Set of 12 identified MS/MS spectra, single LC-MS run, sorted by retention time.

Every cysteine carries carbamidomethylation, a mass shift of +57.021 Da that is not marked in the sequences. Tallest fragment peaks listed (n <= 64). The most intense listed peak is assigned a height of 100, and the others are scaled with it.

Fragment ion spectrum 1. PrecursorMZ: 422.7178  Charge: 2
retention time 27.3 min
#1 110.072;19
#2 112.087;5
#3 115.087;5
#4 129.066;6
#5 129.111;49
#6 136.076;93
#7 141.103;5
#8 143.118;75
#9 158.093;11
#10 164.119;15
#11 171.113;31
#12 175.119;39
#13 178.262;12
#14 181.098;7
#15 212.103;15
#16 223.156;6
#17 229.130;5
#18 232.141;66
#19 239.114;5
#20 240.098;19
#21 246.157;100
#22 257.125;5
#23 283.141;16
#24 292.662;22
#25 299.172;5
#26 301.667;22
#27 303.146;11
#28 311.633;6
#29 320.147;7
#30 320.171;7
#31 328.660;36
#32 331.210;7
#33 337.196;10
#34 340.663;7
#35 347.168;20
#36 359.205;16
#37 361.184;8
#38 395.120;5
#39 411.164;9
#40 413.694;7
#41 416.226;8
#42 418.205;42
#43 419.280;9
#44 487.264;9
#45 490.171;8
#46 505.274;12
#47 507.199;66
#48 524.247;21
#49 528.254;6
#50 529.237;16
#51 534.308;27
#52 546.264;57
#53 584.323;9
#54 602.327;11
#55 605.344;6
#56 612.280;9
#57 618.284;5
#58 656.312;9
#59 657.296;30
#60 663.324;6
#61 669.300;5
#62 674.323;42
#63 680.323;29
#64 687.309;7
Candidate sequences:
#1 GLQQGDAR, probability 0.99
Modifications: none
Intensity explained: 42%
Bond coverage: 6 of 7
Peak labels: 112.087 -> imm(R-NH3), 143.118 -> a2, 158.093 -> y1-NH3, 171.113 -> b2, 175.119 -> y1, 229.130 -> y2-NH3, 246.157 -> y2, 257.125 -> internal QQ, 299.172 -> b3, 328.660 -> y6-H2O(2+), 361.184 -> y3, 418.205 -> y4, 528.254 -> y5-H2O, 529.237 -> y5-NH3, 546.264 -> y5, 656.312 -> y6-H2O, 657.296 -> y6-NH3, 674.323 -> y6

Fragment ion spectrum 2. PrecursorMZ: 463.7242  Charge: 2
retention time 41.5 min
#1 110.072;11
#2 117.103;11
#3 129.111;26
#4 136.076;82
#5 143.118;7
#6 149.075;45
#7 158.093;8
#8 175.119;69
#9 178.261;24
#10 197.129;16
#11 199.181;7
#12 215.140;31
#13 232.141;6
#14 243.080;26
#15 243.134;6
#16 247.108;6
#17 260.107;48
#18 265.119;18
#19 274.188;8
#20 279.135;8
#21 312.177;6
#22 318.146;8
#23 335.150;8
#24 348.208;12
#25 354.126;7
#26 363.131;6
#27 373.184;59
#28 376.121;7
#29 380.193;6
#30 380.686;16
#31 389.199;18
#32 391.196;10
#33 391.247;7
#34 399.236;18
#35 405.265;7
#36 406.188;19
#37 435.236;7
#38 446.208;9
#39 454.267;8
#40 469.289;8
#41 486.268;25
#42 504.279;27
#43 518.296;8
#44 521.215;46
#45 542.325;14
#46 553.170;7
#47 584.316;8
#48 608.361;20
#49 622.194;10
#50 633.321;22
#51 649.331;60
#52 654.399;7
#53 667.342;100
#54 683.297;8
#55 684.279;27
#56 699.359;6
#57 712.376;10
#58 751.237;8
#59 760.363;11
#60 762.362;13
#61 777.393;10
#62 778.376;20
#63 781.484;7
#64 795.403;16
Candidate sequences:
#1 MQYLTDR, probability 0.99
Modifications: none
Intensity explained: 52%
Bond coverage: 5 of 6
Peak labels: 136.076 -> imm(Y), 158.093 -> y1-NH3, 175.119 -> y1, 197.129 -> internal LT-H2O, 215.140 -> internal LT, 243.080 -> b2-NH3, 260.107 -> b2, 373.184 -> y3-H2O, 389.199 -> y6-H2O(2+), 391.196 -> y3, 486.268 -> y4-H2O, 504.279 -> y4, 649.331 -> y5-H2O, 667.342 -> y5, 777.393 -> y6-H2O, 778.376 -> y6-NH3, 795.403 -> y6

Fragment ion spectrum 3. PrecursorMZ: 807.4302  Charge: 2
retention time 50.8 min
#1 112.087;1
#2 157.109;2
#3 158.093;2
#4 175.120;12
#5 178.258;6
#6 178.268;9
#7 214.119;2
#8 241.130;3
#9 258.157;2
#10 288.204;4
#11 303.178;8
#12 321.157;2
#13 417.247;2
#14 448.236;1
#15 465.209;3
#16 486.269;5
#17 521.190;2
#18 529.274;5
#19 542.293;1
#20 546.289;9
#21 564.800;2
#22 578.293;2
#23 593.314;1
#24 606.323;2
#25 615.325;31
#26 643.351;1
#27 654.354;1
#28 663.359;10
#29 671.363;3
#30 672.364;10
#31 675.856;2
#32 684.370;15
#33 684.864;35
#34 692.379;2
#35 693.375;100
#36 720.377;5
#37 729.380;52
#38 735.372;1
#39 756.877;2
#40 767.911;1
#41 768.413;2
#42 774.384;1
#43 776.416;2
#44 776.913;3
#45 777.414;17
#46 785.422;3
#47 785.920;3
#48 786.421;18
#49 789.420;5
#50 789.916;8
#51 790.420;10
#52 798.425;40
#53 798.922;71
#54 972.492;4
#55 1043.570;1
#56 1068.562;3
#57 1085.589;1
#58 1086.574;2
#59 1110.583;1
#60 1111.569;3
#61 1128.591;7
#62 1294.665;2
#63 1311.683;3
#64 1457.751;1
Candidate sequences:
#1 LDTRPQFARPEGAR, probability 0.90
Modifications: none
Intensity explained: 51%
Bond coverage: 5 of 13
Peak labels: 112.087 -> imm(R-NH3), 157.109 -> y1-H2O, 158.093 -> y1-NH3, 175.120 -> y1, 258.157 -> internal TR, 303.178 -> y3, 486.269 -> b4, 529.274 -> y5, 564.800 -> y10(2+), 675.856 -> b12-H2O(2+), 684.370 -> y12-H2O(2+), 693.375 -> y12(2+), 720.377 -> b13(2+), 798.425 -> p-H2O(2+), 798.922 -> p-NH3(2+), 1068.562 -> b9-NH3, 1085.589 -> b9, 1110.583 -> y10-H2O, 1111.569 -> y10-NH3, 1128.591 -> y10, 1294.665 -> b11-NH3, 1311.683 -> b11

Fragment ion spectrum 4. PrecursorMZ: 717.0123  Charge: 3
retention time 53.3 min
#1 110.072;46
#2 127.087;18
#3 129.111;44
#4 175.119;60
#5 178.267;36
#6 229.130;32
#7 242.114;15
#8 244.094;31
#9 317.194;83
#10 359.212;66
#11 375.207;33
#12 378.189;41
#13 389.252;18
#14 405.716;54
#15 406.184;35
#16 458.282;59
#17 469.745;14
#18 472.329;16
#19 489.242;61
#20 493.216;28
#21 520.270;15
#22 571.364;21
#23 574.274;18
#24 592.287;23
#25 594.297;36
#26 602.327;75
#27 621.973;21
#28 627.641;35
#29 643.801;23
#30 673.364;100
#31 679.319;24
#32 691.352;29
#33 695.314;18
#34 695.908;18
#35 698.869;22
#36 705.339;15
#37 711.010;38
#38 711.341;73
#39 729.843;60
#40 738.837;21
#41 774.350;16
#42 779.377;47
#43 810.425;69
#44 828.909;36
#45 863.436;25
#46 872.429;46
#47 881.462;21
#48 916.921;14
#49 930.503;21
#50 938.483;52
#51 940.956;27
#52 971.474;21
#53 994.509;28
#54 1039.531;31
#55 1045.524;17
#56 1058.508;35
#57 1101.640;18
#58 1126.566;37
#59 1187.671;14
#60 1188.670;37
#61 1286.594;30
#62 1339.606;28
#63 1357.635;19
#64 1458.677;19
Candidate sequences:
#1 GPNHSVVTACSTGAHAIGDAAR, probability 0.99
Modifications: only the fixed ones
Intensity explained: 71%
Bond coverage: 17 of 21
Peak labels: 110.072 -> imm(H), 127.087 -> a2, 175.119 -> y1, 229.130 -> y2-NH3, 244.094 -> internal GDA, 317.194 -> y3, 378.189 -> a4, 405.716 -> y8(2+), 406.184 -> b4, 469.745 -> y10(2+), 489.242 -> y5, 493.216 -> b5, 520.270 -> y11(2+), 574.274 -> b6-H2O, 592.287 -> b6, 602.327 -> y6, 627.641 -> y19(3+), 643.801 -> y13(2+), 673.364 -> y7, 679.319 -> y14(2+), 691.352 -> b7, 711.010 -> p-H2O(3+), 711.341 -> p-NH3(3+), 729.843 -> y15(2+), 738.837 -> b15(2+), 774.350 -> b16(2+), 779.377 -> y16(2+), 810.425 -> y8, 828.909 -> y17(2+), 863.436 -> b9, 872.429 -> y18(2+), 881.462 -> y9, 916.921 -> b19(2+), 938.483 -> y10, 940.956 -> y19(2+), 1039.531 -> y11, 1126.566 -> y12, 1286.594 -> y13, 1339.606 -> b14, 1357.635 -> y14, 1458.677 -> y15

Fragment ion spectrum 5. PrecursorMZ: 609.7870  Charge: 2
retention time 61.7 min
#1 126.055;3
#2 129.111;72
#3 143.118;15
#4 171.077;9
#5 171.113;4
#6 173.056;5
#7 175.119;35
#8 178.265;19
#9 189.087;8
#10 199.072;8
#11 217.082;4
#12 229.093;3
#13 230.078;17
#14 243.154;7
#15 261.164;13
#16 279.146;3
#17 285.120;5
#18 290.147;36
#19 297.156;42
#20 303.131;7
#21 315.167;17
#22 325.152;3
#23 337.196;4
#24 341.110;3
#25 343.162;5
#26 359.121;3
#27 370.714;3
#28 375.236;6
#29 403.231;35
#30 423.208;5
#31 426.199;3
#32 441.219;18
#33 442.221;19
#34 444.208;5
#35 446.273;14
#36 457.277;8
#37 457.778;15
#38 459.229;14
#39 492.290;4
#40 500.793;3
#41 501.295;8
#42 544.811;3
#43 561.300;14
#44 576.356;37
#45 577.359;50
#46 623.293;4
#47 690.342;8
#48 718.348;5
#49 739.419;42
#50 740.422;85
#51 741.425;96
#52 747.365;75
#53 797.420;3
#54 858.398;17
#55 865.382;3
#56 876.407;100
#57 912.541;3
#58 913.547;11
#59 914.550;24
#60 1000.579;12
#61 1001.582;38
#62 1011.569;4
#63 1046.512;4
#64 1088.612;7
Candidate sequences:
#1 GDGIEGEDASLR, probability 0.99
Modifications: none
Intensity explained: 28%
Bond coverage: 9 of 11
Peak labels: 173.056 -> b2, 175.119 -> y1, 230.078 -> b3, 315.167 -> a4, 325.152 -> b4-H2O, 343.162 -> b4, 375.236 -> y3, 446.273 -> y4, 561.300 -> y5, 690.342 -> y6, 747.365 -> y7, 858.398 -> y8-H2O, 876.407 -> y8, 1046.512 -> y10

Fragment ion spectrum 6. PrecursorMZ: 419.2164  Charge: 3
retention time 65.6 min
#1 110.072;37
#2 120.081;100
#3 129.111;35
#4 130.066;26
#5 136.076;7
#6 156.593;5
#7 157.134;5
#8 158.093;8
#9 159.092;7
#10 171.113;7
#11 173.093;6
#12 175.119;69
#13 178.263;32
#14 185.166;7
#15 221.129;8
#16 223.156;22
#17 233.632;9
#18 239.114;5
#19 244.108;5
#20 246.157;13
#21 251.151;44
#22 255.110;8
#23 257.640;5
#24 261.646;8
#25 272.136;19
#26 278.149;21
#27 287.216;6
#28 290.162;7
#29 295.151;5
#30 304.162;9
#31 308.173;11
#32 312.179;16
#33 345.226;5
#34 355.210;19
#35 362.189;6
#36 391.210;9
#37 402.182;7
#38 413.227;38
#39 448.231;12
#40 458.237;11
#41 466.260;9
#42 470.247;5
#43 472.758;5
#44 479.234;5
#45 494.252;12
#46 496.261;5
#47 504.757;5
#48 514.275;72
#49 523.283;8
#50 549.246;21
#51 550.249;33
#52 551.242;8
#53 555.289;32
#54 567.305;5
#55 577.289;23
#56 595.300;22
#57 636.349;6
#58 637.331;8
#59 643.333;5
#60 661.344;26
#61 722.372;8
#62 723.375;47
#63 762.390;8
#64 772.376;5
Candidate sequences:
#1 HLGWTFTTHR, probability 0.99
Modifications: none
Intensity explained: 54%
Bond coverage: 8 of 9
Peak labels: 110.072 -> imm(H), 120.081 -> imm(F), 156.593 -> y2(2+), 158.093 -> y1-NH3, 159.092 -> imm(W), 171.113 -> internal LG, 175.119 -> y1, 223.156 -> a2, 239.114 -> internal TH, 244.108 -> internal GW, 251.151 -> b2, 257.640 -> y4(2+), 290.162 -> b3-H2O, 295.151 -> y2-NH3, 308.173 -> b3, 312.179 -> y2, 413.227 -> y3, 466.260 -> a4, 494.252 -> b4, 496.261 -> y4-H2O, 514.275 -> y4, 567.305 -> a5, 577.289 -> b5-H2O, 595.300 -> b5, 643.333 -> y5-H2O, 661.344 -> y5, 762.390 -> y6

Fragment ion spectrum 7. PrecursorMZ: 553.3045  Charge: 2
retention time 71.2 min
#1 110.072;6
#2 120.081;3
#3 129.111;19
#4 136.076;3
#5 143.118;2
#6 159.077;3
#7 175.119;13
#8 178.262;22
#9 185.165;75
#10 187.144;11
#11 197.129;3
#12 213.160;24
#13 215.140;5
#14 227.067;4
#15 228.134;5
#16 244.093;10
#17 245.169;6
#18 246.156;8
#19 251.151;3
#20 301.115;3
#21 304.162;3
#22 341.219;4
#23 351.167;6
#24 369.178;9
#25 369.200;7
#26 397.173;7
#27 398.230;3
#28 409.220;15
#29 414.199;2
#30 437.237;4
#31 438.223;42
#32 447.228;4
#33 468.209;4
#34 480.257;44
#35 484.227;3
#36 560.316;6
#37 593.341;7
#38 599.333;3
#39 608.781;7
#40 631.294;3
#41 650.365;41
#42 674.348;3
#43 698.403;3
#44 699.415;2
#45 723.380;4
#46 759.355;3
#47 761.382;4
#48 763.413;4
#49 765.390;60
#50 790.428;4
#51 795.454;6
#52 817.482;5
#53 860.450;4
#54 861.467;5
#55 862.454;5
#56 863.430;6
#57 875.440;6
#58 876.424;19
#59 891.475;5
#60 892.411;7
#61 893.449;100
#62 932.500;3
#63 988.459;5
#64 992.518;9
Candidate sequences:
#1 LVQDGIAYAR, probability 0.99
Modifications: none
Intensity explained: 69%
Bond coverage: 9 of 9
Peak labels: 136.076 -> imm(Y), 175.119 -> y1, 185.165 -> a2, 213.160 -> b2, 228.134 -> internal VQ, 244.093 -> internal QD, 246.156 -> y2, 301.115 -> internal QDG, 341.219 -> b3, 409.220 -> y3, 414.199 -> internal QDGI, 438.223 -> y8-H2O(2+), 447.228 -> y8(2+), 480.257 -> y4, 593.341 -> y5, 650.365 -> y6, 765.390 -> y7, 860.450 -> b8, 875.440 -> y8-H2O, 876.424 -> y8-NH3, 893.449 -> y8, 992.518 -> y9

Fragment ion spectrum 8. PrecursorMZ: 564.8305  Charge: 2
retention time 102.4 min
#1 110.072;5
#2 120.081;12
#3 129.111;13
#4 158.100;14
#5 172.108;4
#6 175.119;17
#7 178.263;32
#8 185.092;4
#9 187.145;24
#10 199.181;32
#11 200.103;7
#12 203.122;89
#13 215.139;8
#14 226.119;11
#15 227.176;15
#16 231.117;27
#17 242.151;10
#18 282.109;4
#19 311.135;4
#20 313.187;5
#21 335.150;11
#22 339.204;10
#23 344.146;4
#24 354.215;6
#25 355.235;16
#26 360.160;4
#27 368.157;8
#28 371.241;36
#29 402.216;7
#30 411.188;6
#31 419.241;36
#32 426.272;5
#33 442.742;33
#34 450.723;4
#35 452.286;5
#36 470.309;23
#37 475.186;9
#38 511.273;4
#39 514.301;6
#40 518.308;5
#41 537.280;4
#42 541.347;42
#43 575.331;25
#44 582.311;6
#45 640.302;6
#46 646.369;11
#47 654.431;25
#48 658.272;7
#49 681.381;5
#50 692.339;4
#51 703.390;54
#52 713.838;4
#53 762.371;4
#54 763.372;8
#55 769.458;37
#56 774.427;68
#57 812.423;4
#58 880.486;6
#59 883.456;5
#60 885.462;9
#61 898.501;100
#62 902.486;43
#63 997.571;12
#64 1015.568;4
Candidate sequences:
#1 LLQAGAGVPFR, probability 0.99
Modifications: none
Intensity explained: 35%
Bond coverage: 9 of 10
Peak labels: 120.081 -> imm(F), 175.119 -> y1, 199.181 -> a2, 200.103 -> internal AGA, 227.176 -> b2, 313.187 -> internal LQA, 355.235 -> b3, 402.216 -> y3-NH3, 419.241 -> y3, 426.272 -> b4, 518.308 -> y4, 575.331 -> y5, 646.369 -> y6, 703.390 -> y7, 774.427 -> y8, 885.462 -> y9-NH3, 902.486 -> y9, 1015.568 -> y10
Probable co-eluting peptide: MVEDLAVPVR, 2+, precursor 564.81. Ions: 231.117 -> b2, 360.160 -> b3, 371.241 -> y3, 470.309 -> y4, 475.186 -> b4, 541.347 -> y5, 654.431 -> y6, 769.458 -> y7, 898.501 -> y8, 997.571 -> y9

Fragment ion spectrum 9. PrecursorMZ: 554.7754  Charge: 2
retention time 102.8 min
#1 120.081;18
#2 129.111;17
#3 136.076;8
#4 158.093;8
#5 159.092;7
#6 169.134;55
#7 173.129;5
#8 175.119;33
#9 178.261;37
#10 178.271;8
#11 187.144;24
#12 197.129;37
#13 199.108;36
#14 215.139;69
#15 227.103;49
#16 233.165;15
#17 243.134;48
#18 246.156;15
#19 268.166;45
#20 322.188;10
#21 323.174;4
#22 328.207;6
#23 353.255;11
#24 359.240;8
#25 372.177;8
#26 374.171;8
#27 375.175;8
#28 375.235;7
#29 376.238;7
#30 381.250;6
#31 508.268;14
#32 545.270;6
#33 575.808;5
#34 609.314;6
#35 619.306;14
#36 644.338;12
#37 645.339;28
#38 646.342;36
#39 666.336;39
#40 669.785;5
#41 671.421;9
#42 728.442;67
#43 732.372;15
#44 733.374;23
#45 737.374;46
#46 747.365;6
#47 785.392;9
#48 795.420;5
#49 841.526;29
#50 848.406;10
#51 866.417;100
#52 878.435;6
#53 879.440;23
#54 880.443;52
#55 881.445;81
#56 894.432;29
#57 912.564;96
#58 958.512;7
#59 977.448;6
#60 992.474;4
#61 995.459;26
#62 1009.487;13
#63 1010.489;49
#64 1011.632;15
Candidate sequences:
#1 LEEAGTWFR, probability 0.99
Modifications: none
Intensity explained: 30%
Bond coverage: 8 of 8
Peak labels: 120.081 -> imm(F), 158.093 -> y1-NH3, 159.092 -> imm(W), 175.119 -> y1, 215.139 -> a2, 243.134 -> b2, 322.188 -> y2, 372.177 -> b3, 508.268 -> y3, 609.314 -> y4, 666.336 -> y5, 737.374 -> y6, 848.406 -> y7-H2O, 866.417 -> y7, 977.448 -> y8-H2O, 995.459 -> y8

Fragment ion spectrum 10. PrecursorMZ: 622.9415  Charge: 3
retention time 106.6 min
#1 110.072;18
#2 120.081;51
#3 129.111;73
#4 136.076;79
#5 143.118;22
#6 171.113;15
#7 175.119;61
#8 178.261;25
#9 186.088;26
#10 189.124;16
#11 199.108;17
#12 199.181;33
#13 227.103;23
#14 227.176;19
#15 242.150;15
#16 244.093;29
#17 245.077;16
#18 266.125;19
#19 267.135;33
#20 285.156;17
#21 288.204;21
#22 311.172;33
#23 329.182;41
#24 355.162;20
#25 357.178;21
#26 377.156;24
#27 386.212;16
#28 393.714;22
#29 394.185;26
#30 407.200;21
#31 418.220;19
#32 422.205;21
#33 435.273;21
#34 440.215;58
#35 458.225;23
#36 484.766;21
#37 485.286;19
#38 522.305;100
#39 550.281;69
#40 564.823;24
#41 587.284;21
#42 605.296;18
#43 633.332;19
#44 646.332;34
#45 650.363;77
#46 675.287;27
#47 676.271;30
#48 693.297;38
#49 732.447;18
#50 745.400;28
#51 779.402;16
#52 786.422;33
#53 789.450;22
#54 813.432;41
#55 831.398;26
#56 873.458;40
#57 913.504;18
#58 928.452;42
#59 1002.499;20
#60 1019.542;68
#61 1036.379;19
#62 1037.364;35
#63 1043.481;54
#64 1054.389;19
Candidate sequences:
#1 QHGAPSDMDDYQSFLR, probability 0.99
Modifications: none
Intensity explained: 41%
Bond coverage: 11 of 15
Peak labels: 110.072 -> imm(H), 120.081 -> imm(F), 136.076 -> imm(Y), 175.119 -> y1, 266.125 -> b2, 288.204 -> y2, 377.156 -> b4-NH3, 394.185 -> b4, 435.273 -> y3, 522.305 -> y4, 633.332 -> y5-NH3, 650.363 -> y5, 675.287 -> b7-H2O, 676.271 -> b7-NH3, 693.297 -> b7, 813.432 -> y6, 928.452 -> y7, 1036.379 -> b10-H2O, 1037.364 -> b10-NH3, 1043.481 -> y8, 1054.389 -> b10

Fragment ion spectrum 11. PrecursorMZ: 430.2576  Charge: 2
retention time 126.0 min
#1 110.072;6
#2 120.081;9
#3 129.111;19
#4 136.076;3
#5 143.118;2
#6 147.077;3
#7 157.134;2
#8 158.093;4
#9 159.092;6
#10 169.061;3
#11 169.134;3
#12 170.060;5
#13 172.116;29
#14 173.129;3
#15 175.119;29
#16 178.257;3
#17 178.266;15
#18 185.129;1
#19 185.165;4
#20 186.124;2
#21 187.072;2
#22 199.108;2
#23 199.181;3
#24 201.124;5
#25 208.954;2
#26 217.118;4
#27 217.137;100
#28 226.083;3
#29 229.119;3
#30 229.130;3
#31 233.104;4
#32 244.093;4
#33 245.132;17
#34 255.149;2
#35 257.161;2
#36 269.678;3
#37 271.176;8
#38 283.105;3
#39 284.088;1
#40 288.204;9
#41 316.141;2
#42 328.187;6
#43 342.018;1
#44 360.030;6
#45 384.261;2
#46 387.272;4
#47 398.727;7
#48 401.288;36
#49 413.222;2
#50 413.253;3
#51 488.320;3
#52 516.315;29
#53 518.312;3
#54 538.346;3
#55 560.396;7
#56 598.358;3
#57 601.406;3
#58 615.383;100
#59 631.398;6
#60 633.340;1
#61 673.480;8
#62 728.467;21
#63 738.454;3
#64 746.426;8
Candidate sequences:
#1 MIVDLLR, probability 0.99
Modifications: none
Intensity explained: 62%
Bond coverage: 6 of 6
Peak labels: 158.093 -> y1-NH3, 175.119 -> y1, 201.124 -> internal DL-CO, 217.137 -> a2, 229.119 -> internal DL, 245.132 -> b2, 271.176 -> y2-NH3, 288.204 -> y2, 328.187 -> internal IVD, 384.261 -> y3-NH3, 401.288 -> y3, 516.315 -> y4, 598.358 -> y5-NH3, 615.383 -> y5, 728.467 -> y6

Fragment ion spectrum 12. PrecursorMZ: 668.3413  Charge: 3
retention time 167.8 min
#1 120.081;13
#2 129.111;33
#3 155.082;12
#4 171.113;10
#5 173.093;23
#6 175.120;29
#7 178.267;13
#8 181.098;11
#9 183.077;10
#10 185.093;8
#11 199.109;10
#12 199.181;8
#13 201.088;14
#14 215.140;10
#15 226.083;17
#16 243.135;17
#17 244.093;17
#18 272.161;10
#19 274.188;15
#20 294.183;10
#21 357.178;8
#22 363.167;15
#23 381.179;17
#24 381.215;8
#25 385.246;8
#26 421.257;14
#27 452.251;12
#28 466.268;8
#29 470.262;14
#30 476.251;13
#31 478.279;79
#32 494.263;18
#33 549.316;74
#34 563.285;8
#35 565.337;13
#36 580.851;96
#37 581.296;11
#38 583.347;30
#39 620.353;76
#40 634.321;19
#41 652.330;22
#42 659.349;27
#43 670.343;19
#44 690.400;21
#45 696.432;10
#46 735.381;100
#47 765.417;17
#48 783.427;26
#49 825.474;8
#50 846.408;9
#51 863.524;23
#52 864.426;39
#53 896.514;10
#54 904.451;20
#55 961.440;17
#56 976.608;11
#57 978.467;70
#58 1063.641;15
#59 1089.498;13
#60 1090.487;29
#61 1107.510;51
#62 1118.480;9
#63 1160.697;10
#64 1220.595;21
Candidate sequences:
#1 EAPTLSALLENEDAAGFVR, probability 0.99
Modifications: none
Intensity explained: 70%
Bond coverage: 13 of 18
Peak labels: 120.081 -> imm(F), 171.113 -> internal PT-CO, 173.093 -> a2, 175.120 -> y1, 181.098 -> internal PT-H2O, 183.077 -> b2-H2O, 199.109 -> internal PT, 201.088 -> b2, 215.140 -> internal TL, 226.083 -> internal EN-H2O, 243.135 -> internal LE, 244.093 -> internal EN, 272.161 -> internal LSA, 274.188 -> y2, 357.178 -> internal LEN, 381.179 -> b4-H2O, 385.246 -> internal LSAL, 421.257 -> y3, 470.262 -> internal LLEN, 478.279 -> y4, 494.263 -> b5-H2O, 549.316 -> y5, 581.296 -> b6-H2O, 583.347 -> internal PTLSAL, 620.353 -> y6, 652.330 -> b7-H2O, 670.343 -> b7, 735.381 -> y7, 765.417 -> b8-H2O, 783.427 -> b8, 846.408 -> y8-H2O, 864.426 -> y8, 896.514 -> b9, 961.440 -> y9-NH3, 978.467 -> y9, 1089.498 -> y10-H2O, 1090.487 -> y10-NH3, 1107.510 -> y10, 1220.595 -> y11

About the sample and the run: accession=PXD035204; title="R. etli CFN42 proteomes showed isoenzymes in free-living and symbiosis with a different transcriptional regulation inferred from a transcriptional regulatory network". Source species: Rhizobium etli CFN 42. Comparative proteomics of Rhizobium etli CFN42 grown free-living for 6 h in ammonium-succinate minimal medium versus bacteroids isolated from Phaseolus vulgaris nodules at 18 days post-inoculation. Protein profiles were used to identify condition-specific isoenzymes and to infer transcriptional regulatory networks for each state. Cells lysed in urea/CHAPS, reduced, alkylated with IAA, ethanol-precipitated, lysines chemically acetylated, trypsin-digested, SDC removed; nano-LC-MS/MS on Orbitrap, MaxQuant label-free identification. Experimental condition: strain: CFN42; material: free-living cells; setting: free-living culture; time: 6 h growth; medium: minimal medium with ammonium chloride and succinate. The protease here was trypsin. Note that the data were acquired on LTQ with HCD fragmentation.